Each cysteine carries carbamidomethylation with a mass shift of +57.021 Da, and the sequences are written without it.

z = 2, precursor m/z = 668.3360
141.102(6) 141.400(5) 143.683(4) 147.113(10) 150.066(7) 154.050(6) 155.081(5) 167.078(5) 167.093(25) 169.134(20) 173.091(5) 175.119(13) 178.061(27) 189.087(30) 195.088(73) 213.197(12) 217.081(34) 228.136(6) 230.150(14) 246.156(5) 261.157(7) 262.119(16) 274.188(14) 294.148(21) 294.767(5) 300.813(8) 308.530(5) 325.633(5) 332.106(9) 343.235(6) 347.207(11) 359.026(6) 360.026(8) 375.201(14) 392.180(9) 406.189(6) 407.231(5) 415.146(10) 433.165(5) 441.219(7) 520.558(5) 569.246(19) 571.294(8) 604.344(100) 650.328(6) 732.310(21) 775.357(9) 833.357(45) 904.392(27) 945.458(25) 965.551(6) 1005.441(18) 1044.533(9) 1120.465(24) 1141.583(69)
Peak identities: 175.119 -> y1 +R | 246.156 -> y2 +A | 775.357 -> y7 | 945.458 -> y9 +GL | 1044.533 -> y10 +V | 1141.583 -> y11 +P | 571.294 -> y11(2+) | 195.088 -> b2 +GH | 167.093 -> a2
Proposed sequence: GHPVGLAEEEAAR 99%
Modifications: none
Molecular formula: C56H90N18O20
Mass error: -0.3 ppm
Matched intensity: 27%
Cleavages seen: 6 of 12
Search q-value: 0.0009
From protein: Trim14 protein (Trim14, B2RYH2)
Protein positions: 53-65
Measured neutral mass: 1334.657 Da
Order not fixed by the main ion series: G1-H2, G5-L6, A7-A11
Further peaks fit a co-eluting peptide: SEDTATYYCAR, 2+, precursor 668.78. Ions: 217.081 -> b2 | 332.106 -> b3 | 406.189 -> y3 | 569.246 -> y4 | 732.310 -> y5 | 833.357 -> y6 | 904.392 -> y7 | 1005.441 -> y8 | 1120.465 -> y9

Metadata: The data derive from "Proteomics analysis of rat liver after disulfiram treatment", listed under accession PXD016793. The specimen is from Rattus norvegicus. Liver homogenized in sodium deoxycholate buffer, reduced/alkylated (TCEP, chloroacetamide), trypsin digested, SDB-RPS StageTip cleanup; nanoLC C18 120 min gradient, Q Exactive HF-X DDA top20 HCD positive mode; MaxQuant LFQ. Sample conditions: strain: Sprague-Dawley; material: liver; treatment: disulfiram; dose: 100 mg/kg body weight; medium: standard diet; time: 12 weeks. The peptides come from proteins digested with trypsin. The fragmentation method was HCD.